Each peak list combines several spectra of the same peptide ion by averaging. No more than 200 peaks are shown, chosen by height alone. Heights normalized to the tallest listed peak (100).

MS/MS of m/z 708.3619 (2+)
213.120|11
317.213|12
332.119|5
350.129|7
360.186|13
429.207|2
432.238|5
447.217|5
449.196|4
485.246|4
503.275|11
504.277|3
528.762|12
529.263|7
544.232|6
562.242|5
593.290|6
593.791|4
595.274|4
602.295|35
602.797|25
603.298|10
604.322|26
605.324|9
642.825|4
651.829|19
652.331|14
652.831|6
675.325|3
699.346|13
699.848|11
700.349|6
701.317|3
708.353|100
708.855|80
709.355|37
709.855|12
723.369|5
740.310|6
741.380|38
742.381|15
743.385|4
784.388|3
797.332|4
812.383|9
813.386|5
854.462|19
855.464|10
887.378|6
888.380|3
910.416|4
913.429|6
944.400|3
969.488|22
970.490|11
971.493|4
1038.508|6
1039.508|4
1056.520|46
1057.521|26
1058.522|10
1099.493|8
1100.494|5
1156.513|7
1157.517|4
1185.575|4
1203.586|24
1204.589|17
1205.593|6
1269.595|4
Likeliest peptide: [Acetyl]-AVFSDLHTADGLK, probability 0.99
PTMs: acetylation on the N-terminus
Elemental formula: C63H98N16O21
Calculated monoisotopic mass: 1414.7092 Da
Intensity explained: 96%
Bonds covered: 12 of 12
Assignments:
m/z 213.120: b2
m/z 317.213: y3
m/z 332.119: internal-FSD-H2O
m/z 350.129: internal-FSD
m/z 360.186: b3
m/z 429.207: b4-H2O
m/z 432.238: y4
m/z 447.217: b4
m/z 449.196: internal-VFSD
m/z 485.246: y9++
m/z 503.275: y5
m/z 504.277: y5 M+1
m/z 528.762: y10++
m/z 529.263: y10++ M+1
m/z 544.232: b5-H2O
m/z 562.242: b5
m/z 593.290: y11-H2O++
m/z 593.791: y11-H2O++ M+1
m/z 602.295: y11++
m/z 602.797: y11++ M+1
m/z 603.298: y11++ M+2
m/z 604.322: y6
m/z 605.324: y6 M+1
m/z 642.825: y12-H2O++
m/z 651.829: y12++
m/z 652.331: y12++ M+1
m/z 652.831: y12++ M+2
m/z 675.325: b6
m/z 699.346: precursor-H2O++
m/z 699.848: precursor-H2O++ M+1
m/z 700.349: precursor-H2O++ M+2
m/z 708.353: precursor++
m/z 708.855: precursor++ M+1
m/z 709.355: precursor++ M+2
m/z 709.855: precursor++ M+3
m/z 723.369: y7-H2O
m/z 741.380: y7
m/z 742.381: y7 M+1
m/z 743.385: y7 M+2
m/z 784.388: a7
m/z 812.383: b7
m/z 813.386: b7 M+1
m/z 854.462: y8
m/z 855.464: y8 M+1
m/z 913.429: b8
m/z 969.488: y9
m/z 970.490: y9 M+1
m/z 971.493: y9 M+2
m/z 1038.508: y10-H2O
m/z 1039.508: y10-H2O M+1
m/z 1056.520: y10
m/z 1057.521: y10 M+1
m/z 1058.522: y10 M+2
m/z 1099.493: b10
m/z 1100.494: b10 M+1
m/z 1156.513: b11
m/z 1157.517: b11 M+1
m/z 1185.575: y11-H2O
m/z 1203.586: y11
m/z 1204.589: y11 M+1
m/z 1205.593: y11 M+2
m/z 1269.595: b12

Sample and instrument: Biological source: Zea mays. The experiment used CID for fragmentation.